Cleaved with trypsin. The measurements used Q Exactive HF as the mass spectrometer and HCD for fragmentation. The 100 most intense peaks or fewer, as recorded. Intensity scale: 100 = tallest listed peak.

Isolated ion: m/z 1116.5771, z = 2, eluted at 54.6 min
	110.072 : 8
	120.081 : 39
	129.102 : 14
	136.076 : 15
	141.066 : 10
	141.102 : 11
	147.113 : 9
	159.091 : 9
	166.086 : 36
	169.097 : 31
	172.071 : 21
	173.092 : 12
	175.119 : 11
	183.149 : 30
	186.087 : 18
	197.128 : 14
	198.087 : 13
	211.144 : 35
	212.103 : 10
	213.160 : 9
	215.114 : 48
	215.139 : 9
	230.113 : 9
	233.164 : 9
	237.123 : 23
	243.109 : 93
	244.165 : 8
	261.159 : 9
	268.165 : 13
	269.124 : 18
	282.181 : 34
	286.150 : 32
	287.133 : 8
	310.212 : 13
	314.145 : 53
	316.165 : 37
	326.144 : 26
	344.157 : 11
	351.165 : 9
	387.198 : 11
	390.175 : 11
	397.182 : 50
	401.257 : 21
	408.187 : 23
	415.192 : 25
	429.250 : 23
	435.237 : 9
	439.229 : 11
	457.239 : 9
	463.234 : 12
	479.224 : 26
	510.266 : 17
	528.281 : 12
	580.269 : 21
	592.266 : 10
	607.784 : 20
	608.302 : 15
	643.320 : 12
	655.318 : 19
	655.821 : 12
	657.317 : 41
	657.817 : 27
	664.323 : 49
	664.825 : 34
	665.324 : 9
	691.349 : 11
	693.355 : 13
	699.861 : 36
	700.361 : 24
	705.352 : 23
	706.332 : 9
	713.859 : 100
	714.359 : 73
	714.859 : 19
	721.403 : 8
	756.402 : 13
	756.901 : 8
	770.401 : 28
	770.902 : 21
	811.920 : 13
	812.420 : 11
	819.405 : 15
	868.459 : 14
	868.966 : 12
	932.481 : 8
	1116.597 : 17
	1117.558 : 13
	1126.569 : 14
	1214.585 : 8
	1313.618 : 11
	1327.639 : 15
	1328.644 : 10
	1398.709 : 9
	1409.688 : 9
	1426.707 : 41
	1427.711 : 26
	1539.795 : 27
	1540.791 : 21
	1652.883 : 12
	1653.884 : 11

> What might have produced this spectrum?
LPAFFENLGHSNVILTAGGGAF [almost certain]

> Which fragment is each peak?
166.086	y1
237.123	y2
351.165	y4
408.187	y5
479.224	y6
580.269	y7
693.355	y8
211.144	b2
282.181	b3
429.250	b4
705.352	b6
819.405	b7
932.481	b8
1126.569	b10
1327.639	b12
664.323	b12^2+
1426.707	b13
713.859	b13^2+
1539.795	b14
770.401	b14^2+
1652.883	b15
655.318	b12-18^2+
1409.688	b13-17
868.459	b16-18^2+
183.149	a2
401.257	a4
1398.709	a13
172.071	internal GGG
186.087	internal AGG
212.103	internal TAG-18
230.113	internal TAG
243.109	internal AGGG
287.133	internal TAGG
316.165	internal PAF
463.234	internal PAFF
110.072	imm H
120.081	imm F
655.821	b12-18^2+ iso1
664.825	b12^2+ iso1
665.324	b12^2+ iso2
714.359	b13^2+ iso1
714.859	b13^2+ iso2
770.902	b14^2+ iso1
868.966	b16-18^2+ iso1
1328.644	b12 iso1
1427.711	b13 iso1
1540.791	b14 iso1
1653.884	b15 iso1

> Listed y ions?
y1, y2, y4, y5, y6, y7 and y8.

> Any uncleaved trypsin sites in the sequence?
No missed cleavages.